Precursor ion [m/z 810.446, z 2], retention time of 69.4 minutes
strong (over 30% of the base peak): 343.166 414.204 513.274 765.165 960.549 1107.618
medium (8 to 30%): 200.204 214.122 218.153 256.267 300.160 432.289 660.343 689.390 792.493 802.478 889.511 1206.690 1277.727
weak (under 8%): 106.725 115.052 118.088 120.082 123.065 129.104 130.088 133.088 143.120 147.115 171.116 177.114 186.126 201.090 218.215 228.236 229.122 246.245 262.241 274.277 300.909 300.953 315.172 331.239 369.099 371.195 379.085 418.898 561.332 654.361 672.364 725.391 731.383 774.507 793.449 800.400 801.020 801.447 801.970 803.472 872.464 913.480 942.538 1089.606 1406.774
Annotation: {"b1": 115.052, "imm. F": 120.082, "y1-H2O": 129.104, "y1-NH3": 130.088, "int(AV-CO)": 143.120, "y1": 147.115, "int(AV)": 171.116, "a2": 186.126, "int(EA)": 201.090, "b2": 214.122, "y2": 218.153, "int(VE)": 229.122, "int(VEA)": 300.160, "a3": 315.172, "y3": 331.239, "b3": 343.166, "int(IQE)": 371.195, "b4": 414.204, "y4": 432.289, "b5": 513.274, "y5": 561.332, "b6": 660.343, "y6-NH3": 672.364, "y6": 689.390, "b7": 731.383, "b8-H2O": 800.400, "prec-H2O++": 801.447, "y7": 802.478, "y8": 889.511, "y9-H2O": 942.538, "y9": 960.549, "y10-H2O": 1089.606, "y10": 1107.618, "y11": 1206.690, "y12": 1277.727, "y13": 1406.774}
Proposed peptides:
#1 [+43.0058]-AVEAVFASIQETLAK | good, 90%
Calculated mass: 1618.8566 Da
Share of listed intensity explained: 78%
Bonds covered: 14 of 14
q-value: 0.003
Protein: HU family DNA-binding protein (hbs, A0A1D2JWY2)
Position in protein: 25-39
Organism: Brochothrix thermosphacta
Order not shown by the fragments: none

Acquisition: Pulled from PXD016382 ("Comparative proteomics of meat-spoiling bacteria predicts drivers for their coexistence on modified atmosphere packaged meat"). The sample: material: bacterial cells; medium: meat simulation medium; time: exponential growth phase. Digestion enzyme: trypsin. Acquisition details: instrument Q Exactive HF-X, fragmentation HCD.